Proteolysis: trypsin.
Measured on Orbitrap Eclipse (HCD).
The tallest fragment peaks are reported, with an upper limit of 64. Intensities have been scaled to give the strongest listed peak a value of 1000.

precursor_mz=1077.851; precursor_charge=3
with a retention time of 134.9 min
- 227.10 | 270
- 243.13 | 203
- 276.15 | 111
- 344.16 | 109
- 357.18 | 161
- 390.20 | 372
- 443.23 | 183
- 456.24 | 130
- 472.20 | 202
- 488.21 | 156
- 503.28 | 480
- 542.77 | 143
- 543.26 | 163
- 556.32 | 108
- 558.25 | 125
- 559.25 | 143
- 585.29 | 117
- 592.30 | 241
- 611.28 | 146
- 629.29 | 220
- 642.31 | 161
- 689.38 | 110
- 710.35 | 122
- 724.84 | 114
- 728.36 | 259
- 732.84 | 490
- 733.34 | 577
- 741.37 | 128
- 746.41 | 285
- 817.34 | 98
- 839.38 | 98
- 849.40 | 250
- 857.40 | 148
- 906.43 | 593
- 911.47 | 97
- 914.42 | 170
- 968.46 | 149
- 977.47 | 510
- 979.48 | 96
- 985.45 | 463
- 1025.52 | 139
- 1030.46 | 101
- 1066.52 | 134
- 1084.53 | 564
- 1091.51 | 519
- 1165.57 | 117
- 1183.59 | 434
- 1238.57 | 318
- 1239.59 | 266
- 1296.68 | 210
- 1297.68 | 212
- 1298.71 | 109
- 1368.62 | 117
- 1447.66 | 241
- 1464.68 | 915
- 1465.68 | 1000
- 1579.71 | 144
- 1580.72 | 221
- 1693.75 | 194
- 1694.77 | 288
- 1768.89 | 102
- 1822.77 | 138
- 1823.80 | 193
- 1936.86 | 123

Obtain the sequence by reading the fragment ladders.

The precursor has m/z 1077.851 and charge 3+, which gives a neutral mass of 3230.531 Da.

Stepping through the y ions from the C-terminus, beginning from water plus a proton (19.018):
y2 276.15: +257.13 = a gap consistent with A + W, or E + K, or R + T
y3 390.20: +114.05 = N
y4 503.28: +113.08 = L/I
y6 689.38: +186.10 = a gap consistent with S + V
y7 746.41: +57.03 = G
y8 849.40: +102.99 = C
y9 906.43: +57.03 = G
y10 977.47: +71.04 = A
y11 1091.51: +114.04 = N
y12 1238.57: +147.06 = F
y14 1464.68: +226.11 = a gap consistent with E + P
y15 1579.71: +115.03 = D
y16 1693.75: +114.04 = N
y17 1822.77: +129.02 = E
Remaining mass between the last y ion and MH+: 1408.77 = an open gap

From the N-terminus, the b series, with one proton (1.007) as its origin:
b 344.16: +343.15 = an open gap
b 443.23: +99.07 = V
b 558.25: +115.02 = D
b 629.29: +71.04 = A
b 728.36: +99.07 = V
b 857.40: +129.04 = E
b 914.42: +57.02 = G
b 985.45: +71.03 = A
b 1084.53: +99.08 = V
b 1183.59: +99.06 = V
b 1296.68: +113.09 = L/I

Across the two ladders, b 1296.68 to the complement of y 1822.77: 113.10 = L/I

These steps get as far as [343.15 Da]VDAVEGAVVLLEND[226.11 Da]FNAGCG[186.10 Da]LN[257.13 Da], leaving the gaps open. Any L could be I.

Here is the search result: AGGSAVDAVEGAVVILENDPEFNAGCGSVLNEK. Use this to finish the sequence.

343.15 = AGGSA (calculated 343.149)
226.11 = PE (calculated 226.095)
186.10 = SV (calculated 186.100)
257.13 = EK (calculated 257.138)
The peptide's calculated mass is 3230.540 Da.

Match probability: 99%
Ion assignments: y14 M+1 (1465.68); y14 (1464.68); y9 (906.43); y14^2+ M+1 (733.34); b13 (1084.53); y11 (1091.51); y10 (977.47); y14^2+ (732.84); y4 (503.28); b12 (985.45); b14 (1183.59); y3 (390.20); y12 (1238.57); y16 M+1 (1694.77); y7 (746.41); int. PE (227.10); b9 (728.36); y8 (849.40); y14-NH3 (1447.66); y15 M+1 (1580.72); b8 (629.29); b15 M+1 (1297.68); b15 (1296.68); int. LE (243.13); int. LEND (472.20); y16 (1693.75); b6 (443.23); b11 (914.42); int. LEN (357.18); int. PEFN (488.21); y18^2+ (968.46); b10 (857.40); b8-H2O (611.28); y15 (1579.71); int. PEFNA (559.25); y17 (1822.77); b13-H2O (1066.52); int. VLNE (456.24); b7 (558.25); b9-H2O (710.35); b14-H2O (1165.57); y2 (276.15); y6 (689.38); b5 (344.16); b10-H2O (839.38)